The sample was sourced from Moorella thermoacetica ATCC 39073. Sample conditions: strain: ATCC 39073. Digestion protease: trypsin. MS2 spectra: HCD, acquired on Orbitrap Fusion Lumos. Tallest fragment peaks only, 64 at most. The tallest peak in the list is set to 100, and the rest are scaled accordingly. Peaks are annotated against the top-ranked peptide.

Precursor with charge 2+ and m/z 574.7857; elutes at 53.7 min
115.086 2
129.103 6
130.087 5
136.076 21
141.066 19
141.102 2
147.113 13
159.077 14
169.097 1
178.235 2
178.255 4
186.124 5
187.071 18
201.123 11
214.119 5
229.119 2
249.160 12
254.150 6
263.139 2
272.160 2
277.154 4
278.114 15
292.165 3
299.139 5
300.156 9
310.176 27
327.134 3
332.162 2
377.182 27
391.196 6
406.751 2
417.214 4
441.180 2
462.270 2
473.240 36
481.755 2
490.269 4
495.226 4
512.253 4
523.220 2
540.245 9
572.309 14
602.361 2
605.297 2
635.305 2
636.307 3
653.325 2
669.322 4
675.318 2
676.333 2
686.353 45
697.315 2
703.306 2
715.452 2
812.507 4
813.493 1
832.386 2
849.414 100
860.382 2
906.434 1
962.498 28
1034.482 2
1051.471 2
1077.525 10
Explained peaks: 147.113 -> y1 +K | 310.176 -> y2 +Y | 473.240 -> y3 +Y | 572.309 -> y4 +V | 686.353 -> y5 +N | 849.414 -> y6 +Y | 962.498 -> y7 +I | 481.755 -> y7++ | 1077.525 -> y8 +D | 187.071 -> b2 +AD | 300.156 -> b3 +I | 676.333 -> b6 +YNV | 129.103 -> y1-H2O | 130.087 -> y1-NH3 | 292.165 -> y2-H2O | 669.322 -> y5-NH3 | 832.386 -> y6-NH3 | 159.077 -> a2 | 272.160 -> a3 | 186.124 -> NV-CO internal | 201.123 -> DI-CO internal | 214.119 -> NV internal | 229.119 -> DI internal | 249.160 -> IY-CO internal | 263.139 -> VY internal | 277.154 -> IY internal | 278.114 -> YN internal | 299.139 -> YY-CO internal | 327.134 -> YY internal | 377.182 -> YNV internal | 391.196 -> IYN internal | 490.269 -> IYNV internal | 540.245 -> YNVY internal | 136.076 -> immonium Y
Top hit: ADIYNVYYK
Est. probability: 99%
Molecular formula: C55H77N11O16; Share of listed intensity explained: 84%; Backbone bonds with an ion: 8 of 8; Measured neutral mass: 1147.557 Da; Order not fixed by the main ion series: none